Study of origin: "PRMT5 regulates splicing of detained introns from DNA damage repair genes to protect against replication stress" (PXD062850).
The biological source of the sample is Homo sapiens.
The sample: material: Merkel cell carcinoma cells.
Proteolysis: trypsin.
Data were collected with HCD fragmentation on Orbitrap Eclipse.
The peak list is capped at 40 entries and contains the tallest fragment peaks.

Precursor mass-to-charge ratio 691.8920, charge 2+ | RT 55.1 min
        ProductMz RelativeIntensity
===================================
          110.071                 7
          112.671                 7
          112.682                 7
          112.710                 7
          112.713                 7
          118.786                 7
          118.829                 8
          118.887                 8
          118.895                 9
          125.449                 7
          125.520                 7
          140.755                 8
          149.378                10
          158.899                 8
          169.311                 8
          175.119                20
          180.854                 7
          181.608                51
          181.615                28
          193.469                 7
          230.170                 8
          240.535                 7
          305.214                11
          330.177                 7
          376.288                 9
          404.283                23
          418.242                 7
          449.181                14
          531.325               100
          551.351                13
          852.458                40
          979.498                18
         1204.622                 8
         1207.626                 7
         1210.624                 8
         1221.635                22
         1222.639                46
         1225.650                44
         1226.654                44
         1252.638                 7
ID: [+304.2071]-VFWDLAATR - 0.98
Mods: a TMTpro tag on the N-terminus
Molecular formula: C59[13C]7H100N14[15N]2O16
Calculated mass: 1381.7679 Da
Precursor error: +1.1 ppm
Protein match: Protein CLN8 (CLN8, Q9UBY8)
Order not fixed by the main ion series: W3-D4, A6-T8
Ion assignments:
175.119  y1
305.214  whole tag
330.177  y3-NH3
376.288  a1
404.283  b1
418.242  y4
449.181  internal FWD
531.325  y5
551.351  b2
852.458  b4
979.498  y8